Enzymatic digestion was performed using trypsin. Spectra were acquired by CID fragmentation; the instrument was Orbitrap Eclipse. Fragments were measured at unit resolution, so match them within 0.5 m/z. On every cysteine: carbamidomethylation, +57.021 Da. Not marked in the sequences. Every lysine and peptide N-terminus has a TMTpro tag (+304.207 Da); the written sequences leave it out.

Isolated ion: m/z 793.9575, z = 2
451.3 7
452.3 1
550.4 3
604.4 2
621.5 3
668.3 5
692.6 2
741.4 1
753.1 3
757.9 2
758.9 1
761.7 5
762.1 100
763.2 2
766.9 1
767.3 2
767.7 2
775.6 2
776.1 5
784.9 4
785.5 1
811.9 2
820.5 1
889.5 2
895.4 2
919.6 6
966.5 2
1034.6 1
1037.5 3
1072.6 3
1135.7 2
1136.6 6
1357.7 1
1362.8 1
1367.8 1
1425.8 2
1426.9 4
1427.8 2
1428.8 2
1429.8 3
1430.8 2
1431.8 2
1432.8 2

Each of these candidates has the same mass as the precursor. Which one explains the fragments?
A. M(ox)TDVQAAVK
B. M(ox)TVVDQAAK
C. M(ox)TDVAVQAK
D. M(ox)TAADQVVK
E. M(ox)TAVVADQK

Best fit: A

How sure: 99%
Interpreted peaks:
451.3 → y1
550.4 → y2
621.5 → y3
692.6 → y4
919.6 → y6
1135.7 → y8
668.3 → b3
895.4 → b5
966.5 → b6
1037.5 → b7
1136.6 → b8
604.4 → y3-17
784.9 → p-18^2